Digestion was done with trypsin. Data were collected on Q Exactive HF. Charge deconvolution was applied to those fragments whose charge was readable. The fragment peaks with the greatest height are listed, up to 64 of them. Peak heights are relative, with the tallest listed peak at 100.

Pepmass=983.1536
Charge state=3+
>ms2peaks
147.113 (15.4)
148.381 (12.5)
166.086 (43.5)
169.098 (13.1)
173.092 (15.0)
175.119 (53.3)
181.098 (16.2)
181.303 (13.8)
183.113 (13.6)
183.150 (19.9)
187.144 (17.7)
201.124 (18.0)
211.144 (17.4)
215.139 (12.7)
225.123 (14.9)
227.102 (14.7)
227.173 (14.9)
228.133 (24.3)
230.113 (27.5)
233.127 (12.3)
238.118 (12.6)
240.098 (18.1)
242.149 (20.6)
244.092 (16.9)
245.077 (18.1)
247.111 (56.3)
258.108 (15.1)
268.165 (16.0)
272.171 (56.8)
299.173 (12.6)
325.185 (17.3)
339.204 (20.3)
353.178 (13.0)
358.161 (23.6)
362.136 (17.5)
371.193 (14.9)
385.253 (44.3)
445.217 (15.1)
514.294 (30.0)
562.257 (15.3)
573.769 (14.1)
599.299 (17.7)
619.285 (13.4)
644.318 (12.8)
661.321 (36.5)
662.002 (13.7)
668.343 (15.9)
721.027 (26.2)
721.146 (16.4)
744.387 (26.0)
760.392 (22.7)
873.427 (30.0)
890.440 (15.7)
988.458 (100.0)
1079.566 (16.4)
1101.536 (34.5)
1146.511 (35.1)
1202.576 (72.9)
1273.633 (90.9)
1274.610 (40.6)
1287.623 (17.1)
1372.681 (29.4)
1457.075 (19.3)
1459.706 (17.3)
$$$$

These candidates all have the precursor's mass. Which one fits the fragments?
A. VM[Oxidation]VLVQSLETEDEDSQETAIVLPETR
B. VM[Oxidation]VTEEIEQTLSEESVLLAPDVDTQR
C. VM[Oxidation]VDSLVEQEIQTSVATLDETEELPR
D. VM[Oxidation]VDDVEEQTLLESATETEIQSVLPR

VM[Oxidation]VDSLVEQEIQTSVATLDETEELPR, option C. Tally of matched b and y ions: 2 for A, 2 for B, 15 for C and 4 for D.

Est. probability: 0.99
Ions assigned: 988.458 = y8, 1273.633 = y11, 1202.576 = y10, 272.171 = y2, 247.111 = b2, 175.119 = y1, 385.253 = y3, 661.321 = b6, 1101.536 = y9, 514.294 = y4, 873.427 = y7, 1372.681 = y12, 230.113 = internal QT, 744.387 = y6, 358.161 = internal LDE, 760.392 = b7, 242.149 = internal IQ, 183.150 = internal LP-28, 245.077 = internal DE, 240.098 = internal EQ-18, 201.124 = internal SL, 187.144 = internal TL-28, 362.136 = internal M[Oxidation]VD, 211.144 = internal LP, 1459.706 = y13, 258.108 = internal EQ, 173.092 = internal AT, 371.193 = internal QEI, 183.113 = b2-64, 353.178 = internal QEI-18, 215.139 = internal TL